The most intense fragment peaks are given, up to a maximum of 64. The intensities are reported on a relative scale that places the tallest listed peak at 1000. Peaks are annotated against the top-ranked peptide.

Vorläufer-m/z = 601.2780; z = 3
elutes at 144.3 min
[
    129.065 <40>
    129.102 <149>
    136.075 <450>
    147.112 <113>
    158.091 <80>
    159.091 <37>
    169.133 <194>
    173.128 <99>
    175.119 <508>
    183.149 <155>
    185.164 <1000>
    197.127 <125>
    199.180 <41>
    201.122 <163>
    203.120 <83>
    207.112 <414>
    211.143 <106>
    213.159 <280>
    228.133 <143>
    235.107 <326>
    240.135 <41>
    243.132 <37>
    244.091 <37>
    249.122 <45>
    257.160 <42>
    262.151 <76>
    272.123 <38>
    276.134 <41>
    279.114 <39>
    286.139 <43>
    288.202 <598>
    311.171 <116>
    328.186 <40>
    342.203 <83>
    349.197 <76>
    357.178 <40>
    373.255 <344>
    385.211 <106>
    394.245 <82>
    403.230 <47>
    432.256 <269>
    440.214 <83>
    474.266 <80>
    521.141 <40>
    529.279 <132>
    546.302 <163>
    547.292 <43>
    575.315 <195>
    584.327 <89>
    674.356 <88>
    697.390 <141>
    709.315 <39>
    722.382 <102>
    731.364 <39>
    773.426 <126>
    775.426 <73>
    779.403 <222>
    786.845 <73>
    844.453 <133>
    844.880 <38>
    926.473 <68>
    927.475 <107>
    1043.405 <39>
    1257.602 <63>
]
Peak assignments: y1-17 = 158.091; y1 = 175.119; a2 = 185.164; b2 = 213.159; y2 = 262.151; internal-VGD = 272.123; internal-GDL = 286.139; internal-GDLA = 357.178; b4 = 385.211; b7 = 697.390; y12^2 = 709.315; b8 = 844.453; y15^2 = 844.880
Matches: {"IVGDLAQFM[Oxidation]VQNGC[Trioxidation]SR": "speculative"}
Measured neutral mass: 1800.812 Da

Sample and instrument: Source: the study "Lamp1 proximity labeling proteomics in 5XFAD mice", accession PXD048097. The sample was prepared from Mus musculus. Sample details: treatment: proximity labeling with Lamp1 bait. Protein cleavage by trypsin. The instrument was Q Exactive, and the fragmentation method was HCD.